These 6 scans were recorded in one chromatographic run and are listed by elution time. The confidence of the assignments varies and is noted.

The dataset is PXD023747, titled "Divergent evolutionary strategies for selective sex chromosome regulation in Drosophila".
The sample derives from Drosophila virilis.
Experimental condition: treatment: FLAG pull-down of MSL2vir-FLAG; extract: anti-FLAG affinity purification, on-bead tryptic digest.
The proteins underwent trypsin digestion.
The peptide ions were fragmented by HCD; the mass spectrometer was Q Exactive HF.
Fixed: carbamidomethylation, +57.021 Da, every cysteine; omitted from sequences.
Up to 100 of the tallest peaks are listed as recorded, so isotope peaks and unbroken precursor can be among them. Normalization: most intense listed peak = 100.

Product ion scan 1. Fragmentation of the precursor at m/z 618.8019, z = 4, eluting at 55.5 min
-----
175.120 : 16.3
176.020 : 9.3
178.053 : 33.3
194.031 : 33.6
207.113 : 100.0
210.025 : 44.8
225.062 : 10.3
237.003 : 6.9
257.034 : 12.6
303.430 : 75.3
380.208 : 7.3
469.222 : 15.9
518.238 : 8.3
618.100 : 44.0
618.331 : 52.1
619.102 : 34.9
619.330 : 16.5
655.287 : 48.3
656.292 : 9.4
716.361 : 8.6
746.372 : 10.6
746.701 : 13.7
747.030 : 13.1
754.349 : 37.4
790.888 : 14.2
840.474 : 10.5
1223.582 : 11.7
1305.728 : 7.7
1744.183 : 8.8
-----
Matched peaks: 175.12 -> y1, 207.11 -> a2, 469.22 -> y3, 655.29 -> y5, 656.29 -> y5 isotope, 746.37 -> y19+++, 746.70 -> y19+++ isotope, 747.03 -> y19+++ 2nd isotope, 754.35 -> y6, 790.89 -> b14++, 1223.58 -> y10
Interpretation: SFNADVHRAHIFGQHVADYMR via the M+1 peak (0.90)
Molecular formula: C109H159N35O30S
Intensity explained: 41%
Order not shown by the fragments: S1-F2, N3-I11, F12-Q14, A17-D18, Y19-M20

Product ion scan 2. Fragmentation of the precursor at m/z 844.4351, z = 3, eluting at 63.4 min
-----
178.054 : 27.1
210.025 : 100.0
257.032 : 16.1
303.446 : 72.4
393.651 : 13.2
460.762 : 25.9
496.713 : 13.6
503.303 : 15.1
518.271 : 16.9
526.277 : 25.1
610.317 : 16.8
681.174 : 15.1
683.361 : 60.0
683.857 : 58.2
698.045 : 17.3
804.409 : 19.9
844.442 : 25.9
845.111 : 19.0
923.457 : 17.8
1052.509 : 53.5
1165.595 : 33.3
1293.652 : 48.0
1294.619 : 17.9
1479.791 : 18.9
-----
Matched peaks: 460.76 -> b8++, 518.27 -> y5, 526.28 -> b9++, 683.36 -> b12++, 683.86 -> b12++ isotope, 923.46 -> y8, 1052.51 -> y9, 1165.60 -> y10, 1293.65 -> y11
Interpretation: RGKDVVHQMSVQLEELYNGATR via the M+1 peak (0.90)
Molecular formula: C107H176N34O35S
Intensity explained: 45%
Order not shown by the fragments: R1-Q8, S10-V11, E15-Y17, N18-R22

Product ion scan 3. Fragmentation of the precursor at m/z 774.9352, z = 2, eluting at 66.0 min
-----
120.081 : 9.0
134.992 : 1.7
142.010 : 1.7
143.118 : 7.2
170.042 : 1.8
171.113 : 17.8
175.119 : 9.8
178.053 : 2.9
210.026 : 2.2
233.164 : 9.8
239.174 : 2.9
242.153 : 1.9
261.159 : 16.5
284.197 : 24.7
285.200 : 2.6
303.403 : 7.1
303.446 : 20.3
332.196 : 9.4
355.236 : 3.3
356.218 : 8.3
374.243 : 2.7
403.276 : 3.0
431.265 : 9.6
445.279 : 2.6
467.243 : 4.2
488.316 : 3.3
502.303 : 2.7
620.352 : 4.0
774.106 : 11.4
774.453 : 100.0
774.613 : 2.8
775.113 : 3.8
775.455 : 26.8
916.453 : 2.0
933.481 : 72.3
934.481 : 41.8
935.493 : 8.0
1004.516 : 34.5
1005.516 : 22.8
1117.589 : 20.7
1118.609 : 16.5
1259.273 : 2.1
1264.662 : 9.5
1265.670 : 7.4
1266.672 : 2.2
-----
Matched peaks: 120.08 -> immonium F, 143.12 -> a2, 171.11 -> b2, 175.12 -> y1, 233.16 -> internal LF-CO, 261.16 -> internal LF, 284.20 -> b3, 285.20 -> b3 isotope, 332.20 -> internal FLA, 374.24 -> internal LFL, 431.27 -> b4, 445.28 -> internal LFLA, 467.24 -> y8++, 620.35 -> y5, 916.45 -> y8-NH3, 933.48 -> y8, 934.48 -> y8 isotope, 935.49 -> y8 2nd isotope, 1004.52 -> y9, 1005.52 -> y9 isotope, 1264.66 -> y11, 1265.67 -> y11 isotope, 1266.67 -> y11 2nd isotope
Interpretation: AVLFLAPSEAQFVR via the M+1 peak (0.99)
Molecular formula: C73H114N18O19
Intensity explained: 57%
Order not shown by the fragments: A1-V2, P7-E9, A10-V13

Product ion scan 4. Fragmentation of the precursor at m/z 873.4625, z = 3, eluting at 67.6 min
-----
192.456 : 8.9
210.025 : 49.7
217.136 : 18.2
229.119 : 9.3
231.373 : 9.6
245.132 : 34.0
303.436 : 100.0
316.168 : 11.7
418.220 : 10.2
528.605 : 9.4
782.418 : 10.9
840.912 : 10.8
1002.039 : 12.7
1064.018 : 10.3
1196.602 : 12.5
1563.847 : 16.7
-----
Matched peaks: 217.14 -> a2, 245.13 -> b2, 316.17 -> b3, 782.42 -> y14++, 1002.04 -> y19++, 1563.85 -> y14
Interpretation: LMATPTPIAGTPAGFFIQVEDKNAK via the M+1 peak (0.60)

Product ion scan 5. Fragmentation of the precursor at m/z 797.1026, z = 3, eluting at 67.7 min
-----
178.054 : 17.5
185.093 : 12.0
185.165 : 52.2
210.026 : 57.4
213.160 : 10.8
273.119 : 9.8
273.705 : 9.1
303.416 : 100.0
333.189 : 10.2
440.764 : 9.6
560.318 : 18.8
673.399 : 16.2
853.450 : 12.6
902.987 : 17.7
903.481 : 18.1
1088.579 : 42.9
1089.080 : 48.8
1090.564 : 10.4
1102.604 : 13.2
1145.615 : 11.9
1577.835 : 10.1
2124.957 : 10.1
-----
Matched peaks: 185.17 -> a2, 213.16 -> b2, 273.12 -> internal GNT, 333.19 -> y3, 560.32 -> y5, 673.40 -> y6, 853.45 -> y15++, 902.99 -> y16++, 903.48 -> y16++ isotope, 1088.58 -> y20++, 1089.08 -> y20++ isotope, 1102.60 -> y10, 1577.84 -> y14
Interpretation: VLGNTVVQFEKAENSVLNLTGR via the M+1 peak (0.90)
Molecular formula: C104H174N30O34
Intensity explained: 54%
Order not shown by the fragments: V1-L2, G3-V6, F9-A12, E13-V16, N18-L19, T20-R22

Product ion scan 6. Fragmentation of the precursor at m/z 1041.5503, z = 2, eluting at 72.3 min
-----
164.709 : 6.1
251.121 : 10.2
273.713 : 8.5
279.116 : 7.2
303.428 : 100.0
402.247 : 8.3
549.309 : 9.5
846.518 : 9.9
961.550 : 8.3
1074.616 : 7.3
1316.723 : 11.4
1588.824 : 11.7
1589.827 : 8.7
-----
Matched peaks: 251.12 -> a2, 279.12 -> b2, 402.25 -> y3, 549.31 -> y4, 846.52 -> y7, 961.55 -> y8, 1074.62 -> y9, 1316.72 -> y11, 1588.82 -> y14, 1589.83 -> y14 isotope
Interpretation: FMLTGSQNQIDAILFLNR via the M+1 peak (0.90)
Molecular formula: C93H149N25O27S
Intensity explained: 45%
Order not shown by the fragments: F1-M2, L3-T4, G5-Q7, N8-Q9, A12-L14, L16-R18